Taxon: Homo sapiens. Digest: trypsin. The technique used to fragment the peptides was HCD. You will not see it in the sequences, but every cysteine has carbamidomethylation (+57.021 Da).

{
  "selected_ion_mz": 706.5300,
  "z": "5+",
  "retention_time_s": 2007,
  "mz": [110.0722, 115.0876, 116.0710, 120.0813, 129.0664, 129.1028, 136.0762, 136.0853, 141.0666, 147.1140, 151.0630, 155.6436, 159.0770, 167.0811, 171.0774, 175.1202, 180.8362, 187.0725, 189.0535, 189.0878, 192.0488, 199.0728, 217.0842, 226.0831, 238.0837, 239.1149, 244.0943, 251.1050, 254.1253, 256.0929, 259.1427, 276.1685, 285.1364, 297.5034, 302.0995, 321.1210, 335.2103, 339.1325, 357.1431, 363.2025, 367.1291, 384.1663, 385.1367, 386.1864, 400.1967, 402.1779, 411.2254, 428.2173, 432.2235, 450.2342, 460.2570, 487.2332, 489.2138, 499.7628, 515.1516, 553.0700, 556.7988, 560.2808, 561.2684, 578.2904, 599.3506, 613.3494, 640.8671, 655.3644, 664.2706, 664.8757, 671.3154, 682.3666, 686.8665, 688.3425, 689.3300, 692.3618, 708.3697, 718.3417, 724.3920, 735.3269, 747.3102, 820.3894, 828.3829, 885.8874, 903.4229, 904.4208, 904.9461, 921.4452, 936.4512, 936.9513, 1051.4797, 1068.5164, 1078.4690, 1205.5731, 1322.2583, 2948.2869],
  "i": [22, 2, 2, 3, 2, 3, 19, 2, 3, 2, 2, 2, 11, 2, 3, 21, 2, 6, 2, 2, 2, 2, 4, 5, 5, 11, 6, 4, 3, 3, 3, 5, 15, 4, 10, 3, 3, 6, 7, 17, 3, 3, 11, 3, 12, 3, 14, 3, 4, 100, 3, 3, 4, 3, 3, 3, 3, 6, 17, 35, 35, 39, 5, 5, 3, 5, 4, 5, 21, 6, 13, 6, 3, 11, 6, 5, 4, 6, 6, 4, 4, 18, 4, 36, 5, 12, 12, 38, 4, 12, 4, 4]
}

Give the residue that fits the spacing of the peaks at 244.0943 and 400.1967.
The peaks are 156.1024 apart, matching arginine (R) with residue mass 156.1011.

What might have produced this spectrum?
1. NERPARPPPPIMTDGEDADYTHFTNQQSSTR	0.98

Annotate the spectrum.
immonium H: 110.0722
immonium F: 120.0813
immonium Y: 136.0762
internal GE-28: 159.0770
internal ST-18: 171.0774
y(1): 175.1202
internal GE: 187.0725
internal ST: 189.0878
internal TD-18: 199.0728
internal TD: 217.0842
b(2)-18: 226.0831
internal TH: 239.1149
b(2): 244.0943
y(2)-17: 259.1427
y(2): 276.1685
internal HF: 285.1364
internal DGE: 302.0995
y(3): 363.2025
internal YTH-18: 384.1663
internal THF: 386.1864
b(3): 400.1967
internal YTH: 402.1779
b(7)^2+: 411.2254
y(4)-18: 432.2235
y(4): 450.2342
internal THFT: 487.2332
b(9)-17^2+: 499.7628
b(10)^2+: 556.7988
y(5)-18: 560.2808
y(5)-17: 561.2684
y(5): 578.2904
b(11)^2+: 613.3494
y(6)-18: 688.3425
y(6)-17: 689.3300
b(6): 724.3920
y(7): 820.3894
y(14)^2+: 828.3829
y(15)^2+: 885.8874
y(8)-18: 903.4229
y(8)-17: 904.4208
y(8): 921.4452
y(9)-17: 1051.4797
y(9): 1068.5164
y(10): 1205.5731

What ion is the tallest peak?
m/z 450.2342 is identified as y(4), representing the last 4 residues (SSTR), charge 1+.

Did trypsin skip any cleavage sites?
No site was missed.

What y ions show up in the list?
y1, y2, y3, y4, y5, y7, y8, y9, y10, y14 and y15.

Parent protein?
Coiled-coil domain-containing protein 50 (CCDC50, Q8IVM0), residues 260 to 290.